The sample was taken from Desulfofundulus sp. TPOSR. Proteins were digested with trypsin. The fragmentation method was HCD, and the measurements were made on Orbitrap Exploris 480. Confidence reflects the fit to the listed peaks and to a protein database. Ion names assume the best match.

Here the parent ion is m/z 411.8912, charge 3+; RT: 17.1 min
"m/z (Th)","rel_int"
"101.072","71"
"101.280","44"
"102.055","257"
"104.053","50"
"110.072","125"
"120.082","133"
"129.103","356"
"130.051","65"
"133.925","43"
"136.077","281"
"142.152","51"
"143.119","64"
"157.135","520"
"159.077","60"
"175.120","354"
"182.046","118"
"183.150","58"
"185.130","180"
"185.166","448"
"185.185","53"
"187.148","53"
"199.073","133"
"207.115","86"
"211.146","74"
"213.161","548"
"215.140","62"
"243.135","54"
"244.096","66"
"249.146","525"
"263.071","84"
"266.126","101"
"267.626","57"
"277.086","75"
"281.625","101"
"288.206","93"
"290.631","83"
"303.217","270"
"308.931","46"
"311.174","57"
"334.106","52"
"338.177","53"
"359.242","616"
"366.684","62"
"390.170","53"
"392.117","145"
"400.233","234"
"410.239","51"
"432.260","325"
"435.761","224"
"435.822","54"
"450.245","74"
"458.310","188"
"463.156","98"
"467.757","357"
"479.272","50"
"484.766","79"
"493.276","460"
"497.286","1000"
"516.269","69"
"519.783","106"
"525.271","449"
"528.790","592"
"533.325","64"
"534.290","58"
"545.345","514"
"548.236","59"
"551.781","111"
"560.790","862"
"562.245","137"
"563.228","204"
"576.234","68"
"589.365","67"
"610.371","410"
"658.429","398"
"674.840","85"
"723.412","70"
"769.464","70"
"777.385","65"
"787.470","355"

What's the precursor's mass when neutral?
In daltons, 1232.652, from (m/z − 1.00728) × 3.

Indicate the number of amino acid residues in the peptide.
Its length is 10 residues.

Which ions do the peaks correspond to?
ion	m/z
y1 +R	175.120
y2 +K	303.217
y3 +E	432.260
y4 +L	545.345
y5 +L	658.429
y6 +E	787.470
y7(2+) +M[Oxidation]	467.757
y8(2+) +D	525.271
y9(2+) +A	560.790
b2 +LA	185.130
b5 +DM[Oxidation]E	576.234
y6-H2O	769.464
y7-CH4SO(2+)	435.761
y8-CH4SO(2+)	493.276
y8-H2O(2+)	516.269
y9-CH4SO(2+)	528.790
y9-H2O(2+)	551.781
a2	157.135
internal-ADM[Oxidation]	334.106
internal-M[Oxidation]EL	390.170
internal-DM[Oxidation]E	392.117
internal-ADM[Oxidation]E	463.156
immonium E	102.055
immonium M	104.053

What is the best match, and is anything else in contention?
LADM[Oxidation]ELLEKR (confidence 99%)